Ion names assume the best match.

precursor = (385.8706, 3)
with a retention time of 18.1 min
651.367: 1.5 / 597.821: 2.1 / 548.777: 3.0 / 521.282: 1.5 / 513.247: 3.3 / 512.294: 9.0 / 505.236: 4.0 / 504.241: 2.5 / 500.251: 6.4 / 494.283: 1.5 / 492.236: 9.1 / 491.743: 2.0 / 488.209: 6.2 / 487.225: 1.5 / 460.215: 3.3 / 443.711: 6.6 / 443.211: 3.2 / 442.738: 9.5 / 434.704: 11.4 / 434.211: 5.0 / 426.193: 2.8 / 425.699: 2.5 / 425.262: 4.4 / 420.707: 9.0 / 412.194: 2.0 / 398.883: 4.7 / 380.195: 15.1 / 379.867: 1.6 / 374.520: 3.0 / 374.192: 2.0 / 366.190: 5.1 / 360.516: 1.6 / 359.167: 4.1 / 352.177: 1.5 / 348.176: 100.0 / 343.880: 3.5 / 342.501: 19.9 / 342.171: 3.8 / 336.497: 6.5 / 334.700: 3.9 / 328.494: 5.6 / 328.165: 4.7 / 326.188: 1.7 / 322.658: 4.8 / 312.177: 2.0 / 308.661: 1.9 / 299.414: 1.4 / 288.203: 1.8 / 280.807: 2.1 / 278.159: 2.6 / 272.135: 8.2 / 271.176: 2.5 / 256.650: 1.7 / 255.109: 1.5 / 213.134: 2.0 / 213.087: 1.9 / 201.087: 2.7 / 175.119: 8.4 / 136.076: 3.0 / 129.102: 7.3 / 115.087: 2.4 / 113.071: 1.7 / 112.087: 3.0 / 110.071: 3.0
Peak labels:
110.071: immonium H
112.087: immonium R-NH3
213.134: y3++
255.109: b2-NH3
256.650: y4++
271.176: y2-NH3
272.135: b2
288.203: y2
322.658: b5++
326.188: y5-NH3++
334.700: y5++
359.167: b3
379.867: p-H2O+++
380.195: p-NH3+++
425.262: y3
425.699: b7-H2O++
426.193: b7-NH3++
434.704: b7++
442.738: y7++
460.215: a4
488.209: b4
491.743: y8-NH3++
494.283: y4-H2O
500.251: y8++
504.241: b8-NH3++
512.294: y4
651.367: y5-NH3
Sequence: RDSERSHRL
Confidence: 0.99
Runners-up: none
Elemental formula: C45H78N20O16
Error: -0.4 ppm
Share of listed intensity explained: 32%
Bonds covered: 7 of 8
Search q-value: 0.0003
Protein: Pre-mRNA-splicing factor ATP-dependent RNA helicase PRP16 (DHX38, Q92620)
Precursor neutral mass: 1154.590 Da
Residues whose order the peaks leave open: R8-L9

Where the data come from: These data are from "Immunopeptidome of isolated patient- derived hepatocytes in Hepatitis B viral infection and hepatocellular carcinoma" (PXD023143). The sample was sourced from Homo sapiens. Sample details: extract: HLA-I bound peptides (immunoprecipitation). No protease was used to prepare these peptides. MS instrument: Orbitrap Fusion Lumos | fragmentation: HCD.